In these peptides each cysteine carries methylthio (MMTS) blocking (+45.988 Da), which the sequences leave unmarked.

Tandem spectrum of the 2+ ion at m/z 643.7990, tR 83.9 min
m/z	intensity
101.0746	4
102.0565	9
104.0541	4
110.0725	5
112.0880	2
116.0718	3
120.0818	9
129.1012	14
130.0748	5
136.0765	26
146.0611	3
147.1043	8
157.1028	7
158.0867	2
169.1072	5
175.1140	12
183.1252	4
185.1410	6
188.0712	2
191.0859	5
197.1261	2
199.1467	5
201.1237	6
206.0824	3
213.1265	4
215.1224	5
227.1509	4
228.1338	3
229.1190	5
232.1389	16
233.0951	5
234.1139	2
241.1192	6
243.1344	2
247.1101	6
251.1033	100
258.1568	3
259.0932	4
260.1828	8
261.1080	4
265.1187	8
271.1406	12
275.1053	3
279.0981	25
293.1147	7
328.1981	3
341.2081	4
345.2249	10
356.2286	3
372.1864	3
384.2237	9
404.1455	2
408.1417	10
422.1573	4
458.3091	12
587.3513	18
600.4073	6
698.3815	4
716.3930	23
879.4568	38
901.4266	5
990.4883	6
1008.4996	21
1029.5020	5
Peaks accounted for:
232.14,y2
345.22,y3
458.31,y4
587.35,y5
716.39,y6
879.46,y7
1008.50,y8
279.10,b2
408.14,b3
328.20,y3-NH3
698.38,y6-H2O
990.49,y8-H2O
251.10,a2
243.13,internal EL
259.09,internal EE
265.12,internal YE-CO
275.11,internal YE-H2O
293.11,internal YE
404.15,internal EYE-H2O
422.16,internal EYE
102.06,imm. E
112.09,imm. R-NH3
136.08,imm. Y
Proposed peptides:
- DYEYEELLGR (secure)
Modifications: none | Molecular formula: C57H83N13O21 | Calculated monoisotopic mass: 1285.5826 Da | Mass error: +0.6 ppm | Intensity explained: 63% | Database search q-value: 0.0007 | Protein match: Translation initiation factor IF2/IF5 domain-containing protein (KY290_029417, A0ABQ7UKP2) | Protein positions: 110-119 | Species: Solanum tuberosum | Measured neutral mass: 1285.583 Da | Stretches of unproven order: D1-Y2, G9-R10

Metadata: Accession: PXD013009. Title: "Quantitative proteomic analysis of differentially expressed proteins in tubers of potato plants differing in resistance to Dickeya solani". The material is from Solanum tuberosum. The sample: material: tuber tissue. The proteins had been digested by trypsin. Spectra from Q Exactive.